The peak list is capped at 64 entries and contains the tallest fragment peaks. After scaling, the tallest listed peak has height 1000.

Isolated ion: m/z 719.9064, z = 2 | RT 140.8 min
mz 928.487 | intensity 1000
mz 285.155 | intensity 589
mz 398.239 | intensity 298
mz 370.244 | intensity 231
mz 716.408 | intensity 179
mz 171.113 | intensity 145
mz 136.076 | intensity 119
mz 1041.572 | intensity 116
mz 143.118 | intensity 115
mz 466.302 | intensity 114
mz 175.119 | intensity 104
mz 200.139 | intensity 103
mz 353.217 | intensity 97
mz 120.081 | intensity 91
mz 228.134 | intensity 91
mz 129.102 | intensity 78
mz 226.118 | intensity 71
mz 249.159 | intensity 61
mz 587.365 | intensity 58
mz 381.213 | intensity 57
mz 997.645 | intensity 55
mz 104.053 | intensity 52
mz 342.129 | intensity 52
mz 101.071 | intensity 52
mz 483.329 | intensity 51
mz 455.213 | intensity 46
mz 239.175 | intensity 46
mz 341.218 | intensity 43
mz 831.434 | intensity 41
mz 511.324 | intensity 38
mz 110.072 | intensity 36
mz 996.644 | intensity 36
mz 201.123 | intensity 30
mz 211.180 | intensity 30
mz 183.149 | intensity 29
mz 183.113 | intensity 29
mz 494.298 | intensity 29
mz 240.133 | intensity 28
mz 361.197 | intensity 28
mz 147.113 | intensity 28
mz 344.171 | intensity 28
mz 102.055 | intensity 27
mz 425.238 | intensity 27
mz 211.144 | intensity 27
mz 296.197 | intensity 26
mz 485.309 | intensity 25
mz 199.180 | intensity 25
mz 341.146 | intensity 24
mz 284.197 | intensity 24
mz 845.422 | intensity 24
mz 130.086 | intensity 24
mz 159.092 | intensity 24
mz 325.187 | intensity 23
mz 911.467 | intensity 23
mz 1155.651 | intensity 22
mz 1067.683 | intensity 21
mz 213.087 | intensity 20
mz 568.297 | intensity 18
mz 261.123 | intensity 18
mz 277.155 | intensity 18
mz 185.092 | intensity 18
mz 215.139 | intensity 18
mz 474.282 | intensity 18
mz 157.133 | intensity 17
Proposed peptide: GLNLIPDEILWR
Confidence: high
Calculated monoisotopic mass: 1437.7980 Da
Mass error: +0.2 ppm
Bond coverage: 10 of 11
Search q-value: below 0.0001
Protein match: Asparagine synthetase [glutamine-hydrolyzing] (asns, A0A8C4IA93)
Protein positions: 454-465
Precursor neutral mass: 1437.798 Da
Peak identities: immonium E = 102.055, a2 = 143.118, immonium W = 159.092, b2 = 171.113, y1 = 175.119, int IP-CO = 183.149, int PD-CO = 185.092, int LN-CO = 200.139, int IP = 211.144, int PD = 213.087, int LN = 228.134, b3 = 285.155, int LNL = 341.218, int PDE = 342.129, y2-NH3 = 344.171, y2 = 361.197, a4 = 370.244, b4-NH3 = 381.213, b4 = 398.239, int IPDE = 455.213, y3 = 474.282, a5 = 483.329, b5-NH3 = 494.298, b5 = 511.324, int PDEIL = 568.297, y4 = 587.365, y5 = 716.408, y6 = 831.434, y7-NH3 = 911.467, y7 = 928.487, y8 = 1041.572

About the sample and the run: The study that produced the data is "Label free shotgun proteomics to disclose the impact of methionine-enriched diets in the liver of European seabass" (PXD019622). The sample was taken from Dicentrarchus labrax. Sample conditions: material: liver; time: 85 days of feeding. Proteins were subjected to digestion with trypsin. Instrument of acquisition: Q Exactive.